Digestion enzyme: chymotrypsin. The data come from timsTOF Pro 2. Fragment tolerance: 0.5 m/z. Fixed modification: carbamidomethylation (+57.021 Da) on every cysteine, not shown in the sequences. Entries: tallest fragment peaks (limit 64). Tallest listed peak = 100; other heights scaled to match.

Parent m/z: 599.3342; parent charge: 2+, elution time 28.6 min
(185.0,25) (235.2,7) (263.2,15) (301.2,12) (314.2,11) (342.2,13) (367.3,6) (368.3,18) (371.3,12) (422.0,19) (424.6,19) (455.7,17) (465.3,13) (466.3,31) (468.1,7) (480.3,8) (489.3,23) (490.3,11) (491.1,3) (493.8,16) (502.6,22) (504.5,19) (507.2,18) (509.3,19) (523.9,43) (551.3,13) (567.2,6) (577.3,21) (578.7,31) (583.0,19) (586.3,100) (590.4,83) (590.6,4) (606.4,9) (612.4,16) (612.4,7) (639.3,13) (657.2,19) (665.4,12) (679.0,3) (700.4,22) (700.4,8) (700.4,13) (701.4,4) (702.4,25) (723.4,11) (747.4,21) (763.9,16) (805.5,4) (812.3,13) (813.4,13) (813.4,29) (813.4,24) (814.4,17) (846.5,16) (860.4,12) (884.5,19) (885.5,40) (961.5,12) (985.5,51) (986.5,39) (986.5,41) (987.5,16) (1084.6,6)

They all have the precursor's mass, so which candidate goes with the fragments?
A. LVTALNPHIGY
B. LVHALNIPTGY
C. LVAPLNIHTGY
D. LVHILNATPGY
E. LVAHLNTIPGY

Option A. Number of matched b and y ions: 12 for A, 4 for B, 5 for C, 4 for D and 4 for E.

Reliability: 0.99
Peaks accounted for: y4 (489.3) | y5 +P (586.3) | y6 +N (700.4) | y7 +L (813.4) | y8 +A (884.5) | y9 +T (985.5) | y10 +V (1084.6) | b3 +LVT (314.2) | b6 +ALN (612.4) | b8 +PH (846.5) | b4-18 (367.3) | b5-18 (480.3) | precursor-18^2 (590.4) | y9 isotope (986.5)